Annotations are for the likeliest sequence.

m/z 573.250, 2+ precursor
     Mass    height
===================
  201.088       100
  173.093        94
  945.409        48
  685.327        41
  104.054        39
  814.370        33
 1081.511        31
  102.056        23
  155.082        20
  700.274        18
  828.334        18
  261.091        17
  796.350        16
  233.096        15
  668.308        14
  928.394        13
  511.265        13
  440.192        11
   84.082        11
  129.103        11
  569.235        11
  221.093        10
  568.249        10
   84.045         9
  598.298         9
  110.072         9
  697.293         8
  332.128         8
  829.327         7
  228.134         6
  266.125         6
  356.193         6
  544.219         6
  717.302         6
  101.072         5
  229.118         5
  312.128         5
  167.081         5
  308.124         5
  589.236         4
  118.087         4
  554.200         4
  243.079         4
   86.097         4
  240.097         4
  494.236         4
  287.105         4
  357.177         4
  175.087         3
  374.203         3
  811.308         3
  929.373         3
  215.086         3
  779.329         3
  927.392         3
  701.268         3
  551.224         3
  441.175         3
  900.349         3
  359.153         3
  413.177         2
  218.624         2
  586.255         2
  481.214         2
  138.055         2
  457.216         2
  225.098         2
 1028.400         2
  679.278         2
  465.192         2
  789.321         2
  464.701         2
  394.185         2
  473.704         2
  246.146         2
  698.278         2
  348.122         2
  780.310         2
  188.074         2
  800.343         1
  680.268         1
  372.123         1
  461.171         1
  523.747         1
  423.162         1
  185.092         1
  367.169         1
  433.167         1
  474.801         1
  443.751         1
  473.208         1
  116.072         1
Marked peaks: imm. E-H2O = 84.045, imm. Q = 101.072, imm. E = 102.056, imm. M = 104.054, imm. H = 110.072, y1 = 118.087, a2 = 173.093, b2 = 201.088, internal SH = 225.098, y2-H2O = 228.134, y2-NH3 = 229.118, internal EM-CO = 233.096, internal EM-H2O = 243.079, y2 = 246.146, internal EM = 261.091, internal HQ = 266.125, internal SSH = 312.128, b3 = 332.128, internal MES = 348.122, y3-H2O = 356.193, y3-NH3 = 357.177, y3 = 374.203, internal HQQ = 394.185, internal SSHQ = 440.192, internal ESSH = 441.175, b4 = 461.171, y8-NH3 2+ = 464.701, y8 2+ = 473.208, internal SHQQ = 481.214, y4-NH3 = 494.236, y4 = 511.265, y5 = 598.298, y6-NH3 = 668.308, y6 = 685.327, y7-H2O = 796.350, y7 = 814.370, b8 = 900.349, y8-H2O = 927.392, y8-NH3 = 928.394, y8 = 945.409, b9 = 1028.400
Putative peptide: AEMESSHQQV (0.99)
PTMs: none
Explained intensity: 70%
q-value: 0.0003
Source protein: TRIO and F-actin-binding protein (TRIOBP, Q9H2D6)
Stretches of unproven order: A1-E2

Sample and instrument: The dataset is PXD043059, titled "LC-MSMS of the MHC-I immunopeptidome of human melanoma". Biological source: Homo sapiens. The sample: extract: MHC class I immunoprecipitated peptides. Digestion protocol: none (no protease). The spectra were recorded on orbitrap.